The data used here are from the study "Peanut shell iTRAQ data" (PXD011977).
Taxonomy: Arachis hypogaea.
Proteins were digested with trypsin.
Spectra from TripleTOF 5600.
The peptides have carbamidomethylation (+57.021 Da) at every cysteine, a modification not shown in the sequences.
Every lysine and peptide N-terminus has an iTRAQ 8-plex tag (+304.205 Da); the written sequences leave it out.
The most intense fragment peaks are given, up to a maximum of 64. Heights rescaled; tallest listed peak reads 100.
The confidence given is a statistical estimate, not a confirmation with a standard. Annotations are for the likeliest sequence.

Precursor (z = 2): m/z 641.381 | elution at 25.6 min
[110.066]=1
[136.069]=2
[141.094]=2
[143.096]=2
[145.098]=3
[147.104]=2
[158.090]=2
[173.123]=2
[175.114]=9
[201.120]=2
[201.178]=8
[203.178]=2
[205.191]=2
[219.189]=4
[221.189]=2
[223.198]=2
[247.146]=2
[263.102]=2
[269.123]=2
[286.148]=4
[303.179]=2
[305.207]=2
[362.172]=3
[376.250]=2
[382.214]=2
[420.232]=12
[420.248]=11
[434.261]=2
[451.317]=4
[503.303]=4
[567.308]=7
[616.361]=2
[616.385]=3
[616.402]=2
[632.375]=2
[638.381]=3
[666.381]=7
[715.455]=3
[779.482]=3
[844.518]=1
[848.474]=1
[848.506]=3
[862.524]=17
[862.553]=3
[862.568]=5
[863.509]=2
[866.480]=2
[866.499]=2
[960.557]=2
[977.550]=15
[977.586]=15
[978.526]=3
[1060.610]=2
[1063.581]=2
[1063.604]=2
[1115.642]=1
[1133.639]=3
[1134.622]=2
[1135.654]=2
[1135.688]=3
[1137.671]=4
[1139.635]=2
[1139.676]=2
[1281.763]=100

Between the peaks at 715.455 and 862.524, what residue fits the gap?
The gap equals 147.069 and corresponds to phenylalanine (F), which has a residue mass of 147.068.

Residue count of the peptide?
The peptide has 8 residues.

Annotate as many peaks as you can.
303.179 -> y2 | 503.303 -> y4 | 616.385 -> y5 | 715.455 -> y6 | 862.524 -> y7 | 420.232 -> b1 | 567.308 -> b2 | 666.381 -> b3 | 866.499 -> b5 | 158.090 -> y1-NH3 | 286.148 -> y2-NH3 | 844.518 -> y7-H2O | 848.474 -> b5-H2O | 638.381 -> a3 | 632.375 -> parent-H2O(2+) | 1281.763 -> parent

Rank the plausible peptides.
1) DFVLSLQR 99%

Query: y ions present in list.
y2, y4, y5, y6 and y7.